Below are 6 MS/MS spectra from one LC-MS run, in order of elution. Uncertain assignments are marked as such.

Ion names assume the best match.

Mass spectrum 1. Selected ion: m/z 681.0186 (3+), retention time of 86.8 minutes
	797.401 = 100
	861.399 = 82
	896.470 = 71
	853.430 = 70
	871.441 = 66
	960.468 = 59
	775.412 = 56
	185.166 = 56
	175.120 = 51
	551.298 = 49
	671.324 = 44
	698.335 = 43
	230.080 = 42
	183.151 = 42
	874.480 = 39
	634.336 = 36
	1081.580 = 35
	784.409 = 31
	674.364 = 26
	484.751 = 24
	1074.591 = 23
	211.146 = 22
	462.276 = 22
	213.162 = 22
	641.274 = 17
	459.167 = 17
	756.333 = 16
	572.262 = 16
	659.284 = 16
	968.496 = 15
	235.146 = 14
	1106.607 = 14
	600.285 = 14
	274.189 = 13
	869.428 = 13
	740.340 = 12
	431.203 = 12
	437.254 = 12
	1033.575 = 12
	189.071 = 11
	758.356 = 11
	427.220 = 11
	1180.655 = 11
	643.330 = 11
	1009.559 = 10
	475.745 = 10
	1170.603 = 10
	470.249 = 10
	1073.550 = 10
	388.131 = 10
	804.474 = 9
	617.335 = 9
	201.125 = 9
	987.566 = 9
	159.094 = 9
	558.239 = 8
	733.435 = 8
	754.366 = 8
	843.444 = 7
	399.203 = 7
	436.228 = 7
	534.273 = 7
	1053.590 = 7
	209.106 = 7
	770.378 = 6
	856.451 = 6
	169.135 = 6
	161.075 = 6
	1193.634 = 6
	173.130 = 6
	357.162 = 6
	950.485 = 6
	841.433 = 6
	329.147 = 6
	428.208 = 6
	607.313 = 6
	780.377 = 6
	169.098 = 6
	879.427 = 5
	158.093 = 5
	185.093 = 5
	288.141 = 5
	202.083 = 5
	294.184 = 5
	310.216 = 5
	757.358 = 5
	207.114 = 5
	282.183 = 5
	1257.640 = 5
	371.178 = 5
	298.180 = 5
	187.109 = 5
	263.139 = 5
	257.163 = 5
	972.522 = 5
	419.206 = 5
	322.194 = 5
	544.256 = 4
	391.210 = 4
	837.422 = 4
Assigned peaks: y1 at 175.120, y2 at 274.189, y3 at 437.254, y4 at 551.298, y5 at 698.335, y6 at 861.399, y6^2 at 431.203, y7 at 960.468, y8 at 1073.550, y9 at 1170.603, y10 at 1257.640, b2 at 213.162, b5 at 600.285, b6 at 671.324, b7 at 784.409, b8 at 871.441, b8^2 at 436.228, b9 at 968.496, b9^2 at 484.751, b10 at 1081.580, b11 at 1180.655, y1-NH3 at 158.093, y2-NH3 at 257.163, y4-NH3 at 534.273, y5-CH4SO at 634.336, y6-CH4SO at 797.401, y6-CH4SO^2 at 399.203, y7-CH4SO at 896.470, y8-CH4SO at 1009.559, y9-CH4SO at 1106.607, y10-CH4SO at 1193.634, b3-H2O at 282.183, b8-H2O at 853.430, b8-H2O^2 at 427.220, b9-H2O at 950.485, b9-H2O^2 at 475.745, a2 at 185.166, a6 at 643.330, a8 at 843.444, a10 at 1053.590, int. VS-H2O at 169.098, int. LS-CO at 173.130, int. PI-CO at 183.151, int. SP at 185.093, int. VS at 187.109, int. LS at 201.125, int. HA at 209.106, int. PI at 211.146, int. VY-CO at 235.146, int. VY at 263.139, int. LSP at 298.180, int. PIV at 310.216, int. SM(diox)H at 388.131, int. SM(diox)HA at 459.167
Interpretation: IVSM(diox)HALSPIVYM(ox)NYVR
Conf.: strong, 85%
Not ruled out: none
From protein: Egg-specific protein (693022, Q17219)
Species: Bombyx mori

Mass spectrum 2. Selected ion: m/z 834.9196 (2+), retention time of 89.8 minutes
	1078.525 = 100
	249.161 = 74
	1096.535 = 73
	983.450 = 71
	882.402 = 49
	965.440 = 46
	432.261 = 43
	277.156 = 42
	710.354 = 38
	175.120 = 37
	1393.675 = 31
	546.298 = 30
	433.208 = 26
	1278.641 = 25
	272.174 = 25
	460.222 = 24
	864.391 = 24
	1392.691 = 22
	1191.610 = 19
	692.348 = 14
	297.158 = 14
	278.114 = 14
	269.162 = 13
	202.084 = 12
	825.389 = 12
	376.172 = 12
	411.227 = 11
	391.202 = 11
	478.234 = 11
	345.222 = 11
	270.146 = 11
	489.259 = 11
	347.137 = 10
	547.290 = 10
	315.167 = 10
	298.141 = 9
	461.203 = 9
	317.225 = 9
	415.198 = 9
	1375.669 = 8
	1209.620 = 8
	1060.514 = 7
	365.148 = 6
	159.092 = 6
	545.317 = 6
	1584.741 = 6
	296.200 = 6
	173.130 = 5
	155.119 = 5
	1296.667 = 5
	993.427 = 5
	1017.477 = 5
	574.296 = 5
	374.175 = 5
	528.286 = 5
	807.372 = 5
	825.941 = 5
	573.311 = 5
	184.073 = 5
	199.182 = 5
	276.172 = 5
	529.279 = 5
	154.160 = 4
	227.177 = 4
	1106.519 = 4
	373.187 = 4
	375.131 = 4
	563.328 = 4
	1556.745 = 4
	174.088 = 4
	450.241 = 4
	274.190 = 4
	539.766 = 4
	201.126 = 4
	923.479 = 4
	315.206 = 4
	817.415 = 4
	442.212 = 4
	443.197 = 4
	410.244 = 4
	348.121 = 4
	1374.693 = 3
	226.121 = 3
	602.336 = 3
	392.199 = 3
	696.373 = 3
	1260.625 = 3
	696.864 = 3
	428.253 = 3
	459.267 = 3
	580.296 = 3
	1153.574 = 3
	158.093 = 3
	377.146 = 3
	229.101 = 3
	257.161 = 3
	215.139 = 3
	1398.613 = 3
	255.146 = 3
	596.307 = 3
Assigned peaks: y1 at 175.120, y2 at 274.190, y4 at 432.261, y5 at 547.290, y6 at 710.354, y8 at 882.402, y9 at 965.440, y10 at 1078.525, y10^2 at 539.766, y11 at 1191.610, y11^2 at 596.307, y12 at 1278.641, y13 at 1392.691, b2 at 277.156, b3 at 391.202, b4 at 478.234, y1-NH3 at 158.093, y2-NH3 at 257.161, y5-H2O at 529.279, y6-H2O at 692.348, y7-H2O at 807.372, y8-H2O at 864.391, y10-H2O at 1060.514, y12-H2O at 1260.625, y13-NH3 at 1375.669, b3-H2O at 373.187, b3-NH3 at 374.175, b4-H2O at 460.222, b4-NH3 at 461.203, b5-H2O at 573.311, b5-NH3 at 574.296, a2 at 249.161, a4 at 450.241, int. SI-CO at 173.130, int. NS-CO at 174.088, int. NS-H2O at 184.073, int. IL-CO at 199.182, int. SI at 201.126, int. NS at 202.084, int. IL at 227.177, int. YN at 278.114, int. NSI-H2O at 297.158, int. NSI at 315.167, int. YNS-H2O at 347.137, int. YNS at 365.148, int. NSIL at 428.253
Interpretation: LYNSILT(-h2o)GDYDSAVR
Conf.: moderate, 70%
Not ruled out: LYNSILTGD(-h2o)YDSAVR, very weak, 15%
These differ only in where the modification sits.

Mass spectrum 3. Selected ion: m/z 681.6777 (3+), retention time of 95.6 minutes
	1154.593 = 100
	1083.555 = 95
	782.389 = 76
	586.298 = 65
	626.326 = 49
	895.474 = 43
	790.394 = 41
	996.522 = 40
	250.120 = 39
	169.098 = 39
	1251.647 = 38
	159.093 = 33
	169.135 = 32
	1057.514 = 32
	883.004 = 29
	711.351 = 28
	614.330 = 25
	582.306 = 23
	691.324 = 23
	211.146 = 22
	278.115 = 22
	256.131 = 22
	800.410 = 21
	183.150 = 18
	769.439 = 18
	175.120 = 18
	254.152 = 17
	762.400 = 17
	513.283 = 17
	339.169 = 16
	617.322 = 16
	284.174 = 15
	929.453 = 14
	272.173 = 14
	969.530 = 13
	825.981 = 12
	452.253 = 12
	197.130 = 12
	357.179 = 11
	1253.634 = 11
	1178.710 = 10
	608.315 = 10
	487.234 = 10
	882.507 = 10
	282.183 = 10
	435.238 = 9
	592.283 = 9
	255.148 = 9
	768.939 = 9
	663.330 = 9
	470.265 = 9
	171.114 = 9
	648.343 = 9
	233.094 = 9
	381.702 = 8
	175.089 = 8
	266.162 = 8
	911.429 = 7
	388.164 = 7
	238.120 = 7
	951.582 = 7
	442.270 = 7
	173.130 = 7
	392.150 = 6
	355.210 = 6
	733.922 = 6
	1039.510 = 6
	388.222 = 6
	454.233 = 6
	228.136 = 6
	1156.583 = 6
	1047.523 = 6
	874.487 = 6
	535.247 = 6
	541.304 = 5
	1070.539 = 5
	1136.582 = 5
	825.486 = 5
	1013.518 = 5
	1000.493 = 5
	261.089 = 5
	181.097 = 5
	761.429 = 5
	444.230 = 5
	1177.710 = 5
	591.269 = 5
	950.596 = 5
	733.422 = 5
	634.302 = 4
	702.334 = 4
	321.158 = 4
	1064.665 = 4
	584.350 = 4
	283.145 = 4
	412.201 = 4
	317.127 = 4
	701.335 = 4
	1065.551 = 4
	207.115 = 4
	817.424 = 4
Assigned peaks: y2 at 284.174, y3 at 355.210, y5 at 513.283, y6 at 614.330, y7 at 800.410, y8 at 929.453, y9 at 1000.493, y10 at 1057.514, y11 at 1156.583, y12 at 1253.634, b2 at 171.114, b4 at 487.234, b5 at 634.302, b6 at 691.324, b7 at 790.394, b8^2 at 444.230, y2-H2O at 266.162, y10-H2O at 1039.510, a6 at 663.330, a7 at 762.400, int. VGA at 228.136, int. GVP at 254.152, int. VGAE at 357.179, int. AYH(ox) at 388.164, int. PVGAE at 454.233, imm(W) at 159.093
Interpretation: VAYH(ox)FGVPVGAEWTGTAHK
Conf.: moderate, 70%
Not ruled out: none

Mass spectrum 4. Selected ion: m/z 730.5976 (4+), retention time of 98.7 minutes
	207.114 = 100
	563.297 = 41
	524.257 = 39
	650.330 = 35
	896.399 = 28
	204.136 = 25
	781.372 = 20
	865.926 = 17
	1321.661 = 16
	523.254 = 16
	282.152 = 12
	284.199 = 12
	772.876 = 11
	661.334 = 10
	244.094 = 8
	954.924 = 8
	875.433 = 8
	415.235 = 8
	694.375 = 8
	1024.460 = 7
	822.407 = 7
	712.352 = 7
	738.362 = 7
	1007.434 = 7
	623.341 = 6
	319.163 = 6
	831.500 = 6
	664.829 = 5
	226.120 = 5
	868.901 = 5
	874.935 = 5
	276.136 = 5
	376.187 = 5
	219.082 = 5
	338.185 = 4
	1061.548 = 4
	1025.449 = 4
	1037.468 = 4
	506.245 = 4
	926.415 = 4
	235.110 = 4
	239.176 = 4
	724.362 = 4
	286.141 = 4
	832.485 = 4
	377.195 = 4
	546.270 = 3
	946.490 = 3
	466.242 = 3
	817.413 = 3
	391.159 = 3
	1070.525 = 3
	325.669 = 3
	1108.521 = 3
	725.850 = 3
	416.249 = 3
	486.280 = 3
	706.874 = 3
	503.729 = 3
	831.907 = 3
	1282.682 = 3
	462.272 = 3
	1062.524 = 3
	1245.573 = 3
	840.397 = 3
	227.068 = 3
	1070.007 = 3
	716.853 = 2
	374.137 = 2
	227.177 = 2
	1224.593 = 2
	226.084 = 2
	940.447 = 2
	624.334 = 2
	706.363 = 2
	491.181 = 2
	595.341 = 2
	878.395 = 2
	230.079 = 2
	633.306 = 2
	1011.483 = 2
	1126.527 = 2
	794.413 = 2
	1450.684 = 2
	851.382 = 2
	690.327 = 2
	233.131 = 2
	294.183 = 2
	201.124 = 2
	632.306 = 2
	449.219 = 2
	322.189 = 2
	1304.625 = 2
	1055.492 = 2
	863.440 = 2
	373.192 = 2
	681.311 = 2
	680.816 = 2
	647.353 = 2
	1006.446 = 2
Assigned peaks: y2 at 338.185, y3 at 466.242, y4 at 563.297, y4^2 at 282.152, y5 at 650.330, y5^2 at 325.669, y6 at 781.372, y7 at 896.399, y8 at 1024.460, b3 at 284.199, b5 at 486.280, b6 at 623.341, b7 at 694.375, b12^2 at 664.829, b13^2 at 738.362, b16^2 at 874.935, b19^2 at 1070.007, y3-NH3 at 449.219, y4-NH3 at 546.270, y5-NH3 at 633.306, y7-H2O at 878.395, y8-H2O at 1006.446, y8-NH3 at 1007.434, y8-H2O^2 at 503.729, b14-H2O^2 at 772.876, b15-H2O^2 at 822.407, b16-H2O^2 at 865.926, b20-H2O^2 at 1126.527, a6 at 595.341, int. VEF at 376.187, int. AHAP at 377.195, b16^2 13C at 875.433
Interpretation: AIVMAHAPDH(cam)VEFSVSFQDMSPQYR
Conf.: weak, 55%
Not ruled out: AIVMAHAPD(cam)HVEFSVSFQDMSPQYR, very weak, 10%; AIVMAHAPDHVE(cam)FSVSFQDMSPQYR, very weak, 5%
These differ only in where the modification sits.

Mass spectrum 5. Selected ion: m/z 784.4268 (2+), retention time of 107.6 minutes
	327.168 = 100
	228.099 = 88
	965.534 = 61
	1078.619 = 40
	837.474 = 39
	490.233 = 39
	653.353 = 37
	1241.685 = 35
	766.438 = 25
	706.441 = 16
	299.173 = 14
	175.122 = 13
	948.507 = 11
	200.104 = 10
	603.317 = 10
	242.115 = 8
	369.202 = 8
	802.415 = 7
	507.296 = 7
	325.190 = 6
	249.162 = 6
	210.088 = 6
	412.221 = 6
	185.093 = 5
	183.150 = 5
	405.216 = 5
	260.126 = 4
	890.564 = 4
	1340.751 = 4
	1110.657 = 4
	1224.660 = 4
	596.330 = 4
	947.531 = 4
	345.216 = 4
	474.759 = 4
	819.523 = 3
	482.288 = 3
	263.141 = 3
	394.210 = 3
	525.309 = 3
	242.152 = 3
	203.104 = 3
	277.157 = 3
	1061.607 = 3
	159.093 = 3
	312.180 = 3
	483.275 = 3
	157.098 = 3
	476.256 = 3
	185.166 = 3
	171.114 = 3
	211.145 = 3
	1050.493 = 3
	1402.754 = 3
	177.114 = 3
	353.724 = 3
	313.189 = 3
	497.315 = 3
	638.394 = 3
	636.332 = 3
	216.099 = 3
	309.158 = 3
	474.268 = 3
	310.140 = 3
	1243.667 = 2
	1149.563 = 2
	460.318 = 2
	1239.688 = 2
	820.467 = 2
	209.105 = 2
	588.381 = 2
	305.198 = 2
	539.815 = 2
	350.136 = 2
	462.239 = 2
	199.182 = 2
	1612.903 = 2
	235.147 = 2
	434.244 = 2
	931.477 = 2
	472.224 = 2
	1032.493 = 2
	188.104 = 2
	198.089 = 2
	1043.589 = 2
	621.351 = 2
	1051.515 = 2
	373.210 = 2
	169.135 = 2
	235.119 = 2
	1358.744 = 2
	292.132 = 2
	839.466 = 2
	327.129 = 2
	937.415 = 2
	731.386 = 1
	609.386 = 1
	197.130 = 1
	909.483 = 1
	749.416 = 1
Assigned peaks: y1 at 175.122, y2 at 312.180, y3 at 369.202, y4 at 482.288, y5 at 596.330, y6 at 653.353, y7 at 766.438, y8 at 837.474, y9 at 965.534, y9^2 at 483.275, y10 at 1078.619, y10^2 at 539.815, y11 at 1241.685, y11^2 at 621.351, y12 at 1340.751, b2 at 228.099, b3 at 327.168, b4 at 490.233, b5 at 603.317, b7 at 802.415, y6-NH3 at 636.332, y7-NH3 at 749.416, y9-NH3 at 948.507, y9-NH3^2 at 474.759, y11-NH3 at 1224.660, b2-H2O at 210.088, b3-H2O at 309.158, b3-NH3 at 310.140, b4-H2O at 472.224, a2 at 200.104, a3 at 299.173, a4 at 462.239, int. IG at 171.114, int. VY-CO at 235.147, int. IQ at 242.152, int. YI-CO at 249.162, int. VY at 263.141, int. YI at 277.157, int. IQA at 313.189, int. YIQ at 405.216, int. YIQA at 476.256
Interpretation: (fo)-AQVYIQAIGNLGHR
Conf.: strong, 90%
Not ruled out: none

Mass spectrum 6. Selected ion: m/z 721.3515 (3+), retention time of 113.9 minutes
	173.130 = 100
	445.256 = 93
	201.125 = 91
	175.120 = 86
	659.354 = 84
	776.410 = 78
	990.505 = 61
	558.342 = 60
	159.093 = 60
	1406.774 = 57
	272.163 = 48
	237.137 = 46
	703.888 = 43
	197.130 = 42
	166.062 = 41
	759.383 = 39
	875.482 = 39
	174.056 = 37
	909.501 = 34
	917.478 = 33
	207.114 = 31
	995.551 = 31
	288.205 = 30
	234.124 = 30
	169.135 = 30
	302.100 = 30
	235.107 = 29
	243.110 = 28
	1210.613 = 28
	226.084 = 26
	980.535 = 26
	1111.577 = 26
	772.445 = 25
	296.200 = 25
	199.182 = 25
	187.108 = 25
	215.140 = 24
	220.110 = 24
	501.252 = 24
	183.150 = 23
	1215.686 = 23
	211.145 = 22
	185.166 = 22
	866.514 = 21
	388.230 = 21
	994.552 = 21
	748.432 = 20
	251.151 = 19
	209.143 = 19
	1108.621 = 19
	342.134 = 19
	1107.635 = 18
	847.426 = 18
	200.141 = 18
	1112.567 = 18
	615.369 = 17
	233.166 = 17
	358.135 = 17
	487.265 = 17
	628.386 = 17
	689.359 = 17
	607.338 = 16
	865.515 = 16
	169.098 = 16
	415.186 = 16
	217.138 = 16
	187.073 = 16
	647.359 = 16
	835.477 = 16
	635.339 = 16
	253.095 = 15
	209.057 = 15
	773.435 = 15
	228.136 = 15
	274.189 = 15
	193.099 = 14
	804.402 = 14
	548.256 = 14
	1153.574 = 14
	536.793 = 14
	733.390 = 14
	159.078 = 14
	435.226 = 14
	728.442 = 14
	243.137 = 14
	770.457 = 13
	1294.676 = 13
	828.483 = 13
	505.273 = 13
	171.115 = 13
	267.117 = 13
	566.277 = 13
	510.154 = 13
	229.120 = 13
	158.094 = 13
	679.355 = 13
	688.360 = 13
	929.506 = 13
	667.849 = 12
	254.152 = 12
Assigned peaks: y1 at 175.120, y2 at 274.189, y3 at 388.230, y4 at 445.256, y5 at 558.342, y6 at 776.410, y7 at 875.482, y8 at 990.505, y9 at 1153.574, b2 at 201.125, b3 at 272.163, b4 at 435.226, b6 at 679.355, y1-NH3 at 158.094, y6-NH3 at 759.383, b3-H2O at 254.152, b5-H2O at 548.256, a2 at 173.130, imm(W) at 159.093
Interpretation: SLAYMLSDAGYDVW(diox)LGNVR
Conf.: strong, 90%
Not ruled out: none
From protein: Egg-specific protein (693022, Q17219)
Species: Bombyx mori

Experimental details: The sample derives from Bombyx mori. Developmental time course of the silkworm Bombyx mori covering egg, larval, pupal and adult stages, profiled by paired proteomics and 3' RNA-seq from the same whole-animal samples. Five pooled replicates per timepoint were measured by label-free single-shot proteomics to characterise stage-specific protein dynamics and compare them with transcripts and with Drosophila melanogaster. The sample: material: whole animal; time: egg, freshly laid (white); stage: egg. Proteolytic enzyme: trypsin. Instrument and fragmentation method: Orbitrap Exploris 480, HCD.